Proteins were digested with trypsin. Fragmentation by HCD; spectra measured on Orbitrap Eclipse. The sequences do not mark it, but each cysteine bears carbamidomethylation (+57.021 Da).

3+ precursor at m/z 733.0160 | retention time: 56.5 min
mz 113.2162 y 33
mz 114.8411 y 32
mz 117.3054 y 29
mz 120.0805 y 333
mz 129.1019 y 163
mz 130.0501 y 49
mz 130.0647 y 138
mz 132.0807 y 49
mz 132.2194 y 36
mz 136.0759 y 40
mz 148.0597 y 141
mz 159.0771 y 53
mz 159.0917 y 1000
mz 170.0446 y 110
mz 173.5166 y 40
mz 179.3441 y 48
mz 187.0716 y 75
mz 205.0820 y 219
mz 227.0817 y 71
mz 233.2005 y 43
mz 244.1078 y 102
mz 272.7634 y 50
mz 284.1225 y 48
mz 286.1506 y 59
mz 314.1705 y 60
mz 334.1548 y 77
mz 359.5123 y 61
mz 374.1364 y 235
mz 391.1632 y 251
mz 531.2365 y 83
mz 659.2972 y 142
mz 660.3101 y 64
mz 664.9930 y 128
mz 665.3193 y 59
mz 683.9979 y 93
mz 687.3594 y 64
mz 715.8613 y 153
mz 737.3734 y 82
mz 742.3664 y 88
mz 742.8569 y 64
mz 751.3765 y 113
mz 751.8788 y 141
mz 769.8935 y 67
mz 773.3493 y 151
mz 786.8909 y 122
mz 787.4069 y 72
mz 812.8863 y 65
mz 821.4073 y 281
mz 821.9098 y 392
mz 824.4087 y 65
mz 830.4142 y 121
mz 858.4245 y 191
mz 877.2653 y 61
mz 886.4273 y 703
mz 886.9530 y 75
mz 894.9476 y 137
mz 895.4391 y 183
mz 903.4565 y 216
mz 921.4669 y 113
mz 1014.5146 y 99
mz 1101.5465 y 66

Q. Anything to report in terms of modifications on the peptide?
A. No, none.

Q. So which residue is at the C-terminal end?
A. E, that is, glutamate.

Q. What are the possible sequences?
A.
* RENMQNIKSSLEAASFWGE (99%)

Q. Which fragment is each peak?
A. immonium F = 120.08, y1-18 = 130.05, y1 = 148.06, int(AS) = 159.08, immonium W = 159.09, y2-18 = 187.07, y2 = 205.08, int(WG) = 244.11, b2 = 286.15, int(LEA) = 314.17, int(FW) = 334.15, y3 = 391.16, b4 = 531.24, b5 = 659.30, b12^2 = 715.86, b13-18^2 = 742.37, b13-17^2 = 742.86, b13^2 = 751.38, b13^2+i = 751.88, b6 = 773.35, b14^2 = 786.89, b15-18^2 = 821.41, b15-17^2 = 821.91, b15^2 = 830.41, a7 = 858.42, b7 = 886.43, b16-18^2 = 894.95, b16-17^2 = 895.44, b8 = 1014.51, b9 = 1101.55

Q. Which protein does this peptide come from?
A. Serine/threonine-protein kinase RIO2 (RIOK2, Q9BVS4), residues 534 to 552.